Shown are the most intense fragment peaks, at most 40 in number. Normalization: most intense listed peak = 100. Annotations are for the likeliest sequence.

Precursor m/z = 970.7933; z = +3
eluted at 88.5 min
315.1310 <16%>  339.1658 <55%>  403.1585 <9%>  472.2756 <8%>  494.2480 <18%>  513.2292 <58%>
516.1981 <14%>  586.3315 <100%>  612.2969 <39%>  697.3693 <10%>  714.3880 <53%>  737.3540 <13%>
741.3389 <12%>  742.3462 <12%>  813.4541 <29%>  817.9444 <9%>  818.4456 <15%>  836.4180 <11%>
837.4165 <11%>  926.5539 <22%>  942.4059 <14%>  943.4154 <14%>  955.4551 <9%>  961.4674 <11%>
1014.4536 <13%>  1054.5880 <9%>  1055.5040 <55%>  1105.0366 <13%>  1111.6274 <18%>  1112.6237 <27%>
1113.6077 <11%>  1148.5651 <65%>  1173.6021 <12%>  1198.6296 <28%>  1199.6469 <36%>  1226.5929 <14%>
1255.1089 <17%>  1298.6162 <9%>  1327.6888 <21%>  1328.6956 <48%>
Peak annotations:
- 315.1310: b(4)
- 403.1585: internal WSE
- 516.1981: b(7)
- 1055.5040: y(18)²⁺
- 1105.0366: y(19)²⁺
- 1148.5651: y(20)²⁺
- 1226.5929: y(22)²⁺
- 1255.1089: y(23)²⁺
- 1298.6162: y(24)²⁺
Candidates:
  [+42.0106]-ASGGSGGVSVPALWSEVNRYGQNGDFTR (90%)
Modified residues: acetylation on the N-terminus | Mass error: -3.8 ppm | Bonds covered: 7 of 27 | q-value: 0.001 | Protein match: Signal recognition particle subunit SRP72 (SRP72, O76094) | Location: 2-29 | Precursor neutral mass: 2909.358 Da | Residues the ladder does not order: A1-G4, P11-R28

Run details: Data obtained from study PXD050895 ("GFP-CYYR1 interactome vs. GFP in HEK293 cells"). The sample was taken from Homo sapiens. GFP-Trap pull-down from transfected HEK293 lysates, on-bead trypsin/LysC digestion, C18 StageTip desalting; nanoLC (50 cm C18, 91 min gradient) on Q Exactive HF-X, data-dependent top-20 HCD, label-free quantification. Sample conditions: strain: HEK293; material: cell lysate; extract: GFP-Trap affinity pull-down. Proteolysis: trypsin. Mass spectrometer Q Exactive HF-X, fragmentation HCD.